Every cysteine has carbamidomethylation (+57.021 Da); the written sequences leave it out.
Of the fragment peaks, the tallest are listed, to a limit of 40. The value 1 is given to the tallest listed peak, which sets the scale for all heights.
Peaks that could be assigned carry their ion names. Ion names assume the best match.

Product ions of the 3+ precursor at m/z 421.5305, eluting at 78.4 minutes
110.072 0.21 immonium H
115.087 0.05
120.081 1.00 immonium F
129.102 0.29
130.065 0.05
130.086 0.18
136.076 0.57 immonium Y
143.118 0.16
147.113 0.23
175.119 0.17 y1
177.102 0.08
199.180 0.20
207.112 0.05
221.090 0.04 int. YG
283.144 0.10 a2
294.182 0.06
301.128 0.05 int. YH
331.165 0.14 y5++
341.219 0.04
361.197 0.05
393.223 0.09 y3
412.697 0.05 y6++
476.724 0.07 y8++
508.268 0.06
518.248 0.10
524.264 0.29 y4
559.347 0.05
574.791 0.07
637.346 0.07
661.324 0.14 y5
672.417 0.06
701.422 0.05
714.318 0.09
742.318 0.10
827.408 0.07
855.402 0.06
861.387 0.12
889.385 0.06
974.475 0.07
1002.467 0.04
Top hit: FYGAYHMFAR, 0.99
Matched intensity: 54%; Observed mass: 1261.570 Da; Order not shown by the fragments: F1-Y2, G3-A4, F8-A9

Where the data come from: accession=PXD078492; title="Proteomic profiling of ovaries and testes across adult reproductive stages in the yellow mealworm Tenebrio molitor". The material is from Tenebrio molitor. Recorded for this sample: material: ovary; time: 1 days post-eclosion. Peptides were produced with trypsin as the protease. Mass spectrometer: Q Exactive HF. Fragmentation method: HCD.